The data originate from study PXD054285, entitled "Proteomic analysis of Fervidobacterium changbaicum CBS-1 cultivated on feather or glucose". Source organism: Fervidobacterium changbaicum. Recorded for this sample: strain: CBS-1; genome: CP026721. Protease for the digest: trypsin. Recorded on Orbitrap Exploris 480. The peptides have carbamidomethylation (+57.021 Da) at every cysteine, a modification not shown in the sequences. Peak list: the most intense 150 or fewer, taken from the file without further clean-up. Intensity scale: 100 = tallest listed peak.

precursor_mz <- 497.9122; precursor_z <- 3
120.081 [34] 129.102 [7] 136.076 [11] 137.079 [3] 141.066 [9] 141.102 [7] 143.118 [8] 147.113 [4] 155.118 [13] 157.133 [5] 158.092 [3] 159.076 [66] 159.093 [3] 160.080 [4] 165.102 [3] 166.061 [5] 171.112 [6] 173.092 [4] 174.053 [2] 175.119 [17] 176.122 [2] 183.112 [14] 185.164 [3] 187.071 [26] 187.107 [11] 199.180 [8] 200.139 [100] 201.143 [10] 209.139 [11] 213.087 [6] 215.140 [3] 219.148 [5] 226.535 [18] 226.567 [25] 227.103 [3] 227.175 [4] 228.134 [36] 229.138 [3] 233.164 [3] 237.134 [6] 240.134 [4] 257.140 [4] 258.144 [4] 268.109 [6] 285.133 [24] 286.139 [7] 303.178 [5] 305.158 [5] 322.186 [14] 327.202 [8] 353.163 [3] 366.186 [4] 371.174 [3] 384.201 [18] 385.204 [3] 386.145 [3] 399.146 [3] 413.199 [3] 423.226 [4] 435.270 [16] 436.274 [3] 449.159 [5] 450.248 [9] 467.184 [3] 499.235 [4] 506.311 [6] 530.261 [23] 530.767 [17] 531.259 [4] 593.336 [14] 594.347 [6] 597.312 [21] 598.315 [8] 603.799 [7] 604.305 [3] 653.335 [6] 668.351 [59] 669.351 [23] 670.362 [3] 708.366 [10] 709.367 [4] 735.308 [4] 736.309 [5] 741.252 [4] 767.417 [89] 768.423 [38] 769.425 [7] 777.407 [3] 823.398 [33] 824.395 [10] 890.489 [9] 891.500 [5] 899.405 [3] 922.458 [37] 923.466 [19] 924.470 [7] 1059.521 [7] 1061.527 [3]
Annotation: 120.08 is imm F, 158.09 is y1-NH3, 159.08 is a2, 160.08 is a2 isotope, 175.12 is y1, 176.12 is y1 isotope, 187.07 is b2, 305.16 is y2-NH3, 322.19 is y2, 384.20 is int. VFH, 385.20 is int. VFH isotope, 435.27 is y3, 436.27 is y3 isotope, 506.31 is y4, 530.26 is y9++, 530.77 is y9++ isotope, 593.34 is y5, 603.80 is y10++, 604.31 is y10++ isotope, 653.34 is y11++, 708.37 is y6, 709.37 is y6 isotope, 823.40 is y7, 824.40 is y7 isotope, 899.41 is b8, 922.46 is y8, 923.47 is y8 isotope, 924.47 is y8 2nd isotope, 1059.52 is y9
Plausible peptides:
- DAVFHVDDSALFR [99%]
Modifications: none | Molecular formula: C67H98N18O21 | Precursor mass error: -0.4 ppm | Explained intensity: 36% | Cleavages seen: 11 of 12 | Protein: Succinate--CoA ligase (CBS1_09670, A0ABX5QU26) | Residues: 190-202 | Organism: Fervidobacterium changbaicum | Precursor neutral mass: 1490.715 Da | Peptide ends: one end was not made by the enzyme | Order taken from the database: D1-A2